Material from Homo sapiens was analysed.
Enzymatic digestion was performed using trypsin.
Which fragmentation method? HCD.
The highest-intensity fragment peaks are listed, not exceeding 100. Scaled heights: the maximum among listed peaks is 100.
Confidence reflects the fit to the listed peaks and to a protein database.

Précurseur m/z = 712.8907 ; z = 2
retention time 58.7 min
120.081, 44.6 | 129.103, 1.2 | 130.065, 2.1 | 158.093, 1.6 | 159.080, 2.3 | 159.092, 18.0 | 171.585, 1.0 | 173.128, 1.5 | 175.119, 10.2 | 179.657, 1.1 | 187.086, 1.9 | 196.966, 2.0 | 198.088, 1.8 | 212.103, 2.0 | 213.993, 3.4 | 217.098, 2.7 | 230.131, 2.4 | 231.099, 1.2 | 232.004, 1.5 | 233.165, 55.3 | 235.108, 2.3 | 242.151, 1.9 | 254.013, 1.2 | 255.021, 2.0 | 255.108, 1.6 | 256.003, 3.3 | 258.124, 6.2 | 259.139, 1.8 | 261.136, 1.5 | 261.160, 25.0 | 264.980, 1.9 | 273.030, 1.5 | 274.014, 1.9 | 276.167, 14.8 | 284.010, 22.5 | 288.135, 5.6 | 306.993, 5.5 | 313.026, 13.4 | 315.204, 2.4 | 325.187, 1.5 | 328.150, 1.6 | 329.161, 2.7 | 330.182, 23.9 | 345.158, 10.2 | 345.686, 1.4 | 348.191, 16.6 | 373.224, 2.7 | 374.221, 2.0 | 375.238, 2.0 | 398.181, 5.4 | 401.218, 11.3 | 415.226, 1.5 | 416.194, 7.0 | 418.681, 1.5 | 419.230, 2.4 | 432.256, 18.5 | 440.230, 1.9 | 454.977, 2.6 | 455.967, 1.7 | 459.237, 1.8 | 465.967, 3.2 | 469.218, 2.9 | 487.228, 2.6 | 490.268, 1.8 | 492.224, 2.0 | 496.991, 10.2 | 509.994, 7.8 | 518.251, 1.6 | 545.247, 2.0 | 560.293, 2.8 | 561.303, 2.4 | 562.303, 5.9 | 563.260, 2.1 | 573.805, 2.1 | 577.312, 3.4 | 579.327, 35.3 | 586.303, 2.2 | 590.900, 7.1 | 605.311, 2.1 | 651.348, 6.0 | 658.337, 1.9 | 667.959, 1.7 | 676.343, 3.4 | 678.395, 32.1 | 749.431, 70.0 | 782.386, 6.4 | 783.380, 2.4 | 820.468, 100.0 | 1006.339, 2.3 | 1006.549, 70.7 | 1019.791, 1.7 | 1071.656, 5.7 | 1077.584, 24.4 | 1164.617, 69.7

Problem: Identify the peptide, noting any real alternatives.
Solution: LFSAWAAVFGVTR
Chance of being right: 0.99

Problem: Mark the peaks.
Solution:
820.468  y8
1006.549  y9
749.431  y7
1164.617  y11
233.165  a2
120.081  imm. F
579.327  y5
678.395  y6
261.160  b2
1077.584  y10
330.182  b3-H2O
432.256  y4
159.092  imm. W
348.191  b3
276.167  y2
401.218  b4-H2O
175.119  y1
345.158  int SAW
416.194  int SAWA
258.124  int AW
562.303  y5-NH3
676.343  b6
577.312  a5
217.098  int FS-H2O
329.161  int AWA
230.131  int AW-CO
419.230  b4
235.108  int FS
605.311  b5
573.805  y11-H2O 2+
375.238  y3
492.224  int FSAW
658.337  b6-H2O
242.151  int AAV
259.139  y2-NH3
158.093  y1-NH3
415.226  y4-NH3